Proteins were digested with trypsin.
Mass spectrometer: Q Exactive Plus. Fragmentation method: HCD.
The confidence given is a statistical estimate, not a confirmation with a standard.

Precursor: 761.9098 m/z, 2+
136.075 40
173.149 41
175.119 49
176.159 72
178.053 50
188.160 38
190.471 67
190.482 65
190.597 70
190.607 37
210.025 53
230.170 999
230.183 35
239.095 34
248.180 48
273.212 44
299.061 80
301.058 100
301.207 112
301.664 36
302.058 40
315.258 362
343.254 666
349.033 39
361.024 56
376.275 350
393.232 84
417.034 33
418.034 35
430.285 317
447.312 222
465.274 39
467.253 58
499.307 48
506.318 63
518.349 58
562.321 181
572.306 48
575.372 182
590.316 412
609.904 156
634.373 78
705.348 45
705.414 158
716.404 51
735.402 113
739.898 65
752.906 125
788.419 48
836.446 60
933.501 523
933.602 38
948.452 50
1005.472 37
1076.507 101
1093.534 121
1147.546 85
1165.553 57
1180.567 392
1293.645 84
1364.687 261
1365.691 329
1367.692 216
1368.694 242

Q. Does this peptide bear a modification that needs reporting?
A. Modified: yes (a TMT 6/10/11-plex tag on the N-terminus, carbamidomethylation on C3, carbamidomethylation on C6 and a TMT 6/10/11-plex tag on K10).

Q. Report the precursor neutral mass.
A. 1521.805 Da; that is (m/z − 1.00728) times 2.

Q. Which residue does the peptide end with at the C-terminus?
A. That is lysine (K).

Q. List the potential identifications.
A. [TMT6plex]-ISC[Carbamidomethyl]PTC[Carbamidomethyl]GAAK[TMT6plex]
Posterior probability: 99%

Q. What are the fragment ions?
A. 230.17 tag ion, 315.26 a1, 343.25 b1, 376.28 y1, 430.29 b2, 447.31 y2, 467.25 y7++, 518.35 y3, 562.32 a3, 572.31 b3-H2O, 575.37 y4, 590.32 b3, 735.40 y5, 752.91 p-H2O++, 788.42 b5, 836.45 y6, 933.50 y7, 948.45 b6, 1005.47 b7, 1076.51 b8, 1093.53 y8, 1147.55 b9, 1180.57 y9

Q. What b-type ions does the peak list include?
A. b1, b2, b3, b5, b6, b7, b8 and b9.

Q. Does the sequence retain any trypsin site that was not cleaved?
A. No missed cleavages.